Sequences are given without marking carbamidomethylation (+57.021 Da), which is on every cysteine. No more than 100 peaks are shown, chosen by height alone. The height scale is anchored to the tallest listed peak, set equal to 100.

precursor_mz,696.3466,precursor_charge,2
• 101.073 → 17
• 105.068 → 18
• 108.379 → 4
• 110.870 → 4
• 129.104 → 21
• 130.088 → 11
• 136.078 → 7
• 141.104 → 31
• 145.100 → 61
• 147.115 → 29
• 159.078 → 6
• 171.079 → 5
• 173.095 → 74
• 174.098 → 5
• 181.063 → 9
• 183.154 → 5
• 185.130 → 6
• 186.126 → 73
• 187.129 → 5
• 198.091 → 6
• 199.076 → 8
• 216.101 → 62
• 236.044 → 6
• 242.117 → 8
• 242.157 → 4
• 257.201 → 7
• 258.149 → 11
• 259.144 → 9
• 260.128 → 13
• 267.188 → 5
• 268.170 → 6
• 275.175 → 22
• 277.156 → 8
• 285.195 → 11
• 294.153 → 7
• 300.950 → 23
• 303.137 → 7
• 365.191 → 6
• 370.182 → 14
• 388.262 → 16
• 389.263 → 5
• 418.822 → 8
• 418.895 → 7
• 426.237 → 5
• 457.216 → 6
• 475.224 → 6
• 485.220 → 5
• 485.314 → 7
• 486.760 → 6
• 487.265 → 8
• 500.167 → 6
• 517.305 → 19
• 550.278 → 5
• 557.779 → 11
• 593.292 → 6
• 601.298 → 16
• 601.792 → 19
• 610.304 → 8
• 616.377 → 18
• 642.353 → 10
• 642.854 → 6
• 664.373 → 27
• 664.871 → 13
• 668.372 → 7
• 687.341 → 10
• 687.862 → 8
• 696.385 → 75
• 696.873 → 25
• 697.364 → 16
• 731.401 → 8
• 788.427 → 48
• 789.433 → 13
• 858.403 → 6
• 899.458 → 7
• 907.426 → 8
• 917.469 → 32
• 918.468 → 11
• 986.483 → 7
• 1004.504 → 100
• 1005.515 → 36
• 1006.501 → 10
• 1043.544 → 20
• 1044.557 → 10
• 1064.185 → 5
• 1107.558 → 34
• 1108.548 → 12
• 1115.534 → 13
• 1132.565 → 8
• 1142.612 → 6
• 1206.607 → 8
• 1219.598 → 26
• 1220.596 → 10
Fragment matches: 147.115 is y1 | 275.175 is y2 | 388.262 is y3 | 517.305 is y4 | 616.377 is y5 | 731.401 is y6 | 788.427 is y7 | 917.469 is y8 | 1004.504 is y9 | 1132.565 is y10 | 1219.598 is y11 | 610.304 is y11++ | 173.095 is b2 | 260.128 is b3 | 475.224 is b5 | 129.104 is y1-H2O | 130.088 is y1-NH3 | 258.149 is y2-NH3 | 899.458 is y8-H2O | 1115.534 is y10-NH3 | 557.779 is y10-H2O++ | 601.298 is y11-H2O++ | 601.792 is y11-NH3++ | 242.117 is b3-H2O | 370.182 is b4-H2O | 145.100 is a2 | 687.341 is parent-H2O++ | 159.078 is int. AS | 198.091 is int. SQ-H2O | 216.101 is int. SQ | 303.137 is int. SQS | 101.073 is Imm-Q | 174.098 is b2 iso1 | 389.263 is y3 iso1 | 789.433 is y7 iso1 | 918.468 is y8 iso1 | 1005.515 is y9 iso1 | 1220.596 is y11 iso1
Proposed sequence: TASQSEGDVELQK
Match confidence: 0.99
Formula: C56H94N16O25 | Calculated mass: 1390.6576 Da | Matched intensity: 55% | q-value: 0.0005 | Organism: Brochothrix thermosphacta | Termini: one end was not made by the enzyme

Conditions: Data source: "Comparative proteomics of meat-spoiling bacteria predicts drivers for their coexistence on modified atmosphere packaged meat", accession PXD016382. Experimental condition: material: bacterial cells; medium: meat simulation medium; time: exponential growth phase. Protein cleavage by trypsin. Note that the data were acquired on Q Exactive HF-X with HCD fragmentation.